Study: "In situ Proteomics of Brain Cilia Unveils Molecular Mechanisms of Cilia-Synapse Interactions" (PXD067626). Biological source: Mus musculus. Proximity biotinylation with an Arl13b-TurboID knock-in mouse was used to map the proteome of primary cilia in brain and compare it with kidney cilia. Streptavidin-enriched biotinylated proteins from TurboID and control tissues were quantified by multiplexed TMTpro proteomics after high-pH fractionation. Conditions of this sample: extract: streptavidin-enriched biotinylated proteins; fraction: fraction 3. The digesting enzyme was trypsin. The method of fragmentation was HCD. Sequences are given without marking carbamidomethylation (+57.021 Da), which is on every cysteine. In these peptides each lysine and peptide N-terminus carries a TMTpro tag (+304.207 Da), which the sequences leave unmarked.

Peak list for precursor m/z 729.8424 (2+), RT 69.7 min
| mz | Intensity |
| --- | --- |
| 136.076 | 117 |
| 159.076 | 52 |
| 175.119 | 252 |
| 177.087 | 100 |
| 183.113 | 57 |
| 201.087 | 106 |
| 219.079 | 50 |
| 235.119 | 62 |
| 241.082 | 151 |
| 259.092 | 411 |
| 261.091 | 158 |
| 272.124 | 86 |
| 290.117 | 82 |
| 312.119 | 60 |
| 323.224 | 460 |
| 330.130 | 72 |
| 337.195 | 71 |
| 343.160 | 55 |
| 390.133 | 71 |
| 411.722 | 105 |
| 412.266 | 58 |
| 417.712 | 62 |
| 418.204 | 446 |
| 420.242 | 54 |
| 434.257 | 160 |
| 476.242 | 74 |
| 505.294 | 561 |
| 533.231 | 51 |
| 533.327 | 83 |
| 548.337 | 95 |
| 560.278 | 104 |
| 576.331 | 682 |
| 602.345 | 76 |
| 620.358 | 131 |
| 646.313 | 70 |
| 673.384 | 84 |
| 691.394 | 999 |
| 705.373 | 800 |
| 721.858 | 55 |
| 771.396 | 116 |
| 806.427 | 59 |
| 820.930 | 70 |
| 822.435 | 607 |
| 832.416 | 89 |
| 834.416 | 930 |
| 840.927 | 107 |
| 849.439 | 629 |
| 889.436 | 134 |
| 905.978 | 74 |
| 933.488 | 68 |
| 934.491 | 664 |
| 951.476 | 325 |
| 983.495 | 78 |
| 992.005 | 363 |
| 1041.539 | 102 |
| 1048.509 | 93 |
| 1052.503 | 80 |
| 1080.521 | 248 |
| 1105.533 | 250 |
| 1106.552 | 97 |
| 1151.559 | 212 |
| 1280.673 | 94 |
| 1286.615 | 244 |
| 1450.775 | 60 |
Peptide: DISAMEEAMSA
Estimated confidence: very strong, 99%
Other contenders: none close
Calculated monoisotopic mass: 1457.6703 Da
Backbone bonds with an ion: 9 of 10
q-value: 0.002
Observed mass: 1457.670 Da
Order not shown by the fragments: S10-A11
Ions assigned: [(691.394, "b4"), (822.435, "b5"), (951.476, "b6"), (1080.521, "b7"), (1151.559, "b8"), (620.358, "b3"), (177.087, "y2"), (673.384, "b4-H2O"), (533.327, "b2"), (290.117, "y3-H2O"), (602.345, "b3-H2O"), (330.130, "int EEA"), (390.133, "int MEE"), (312.119, "int EEA-H2O"), (420.242, "b1"), (159.076, "y2-H2O")]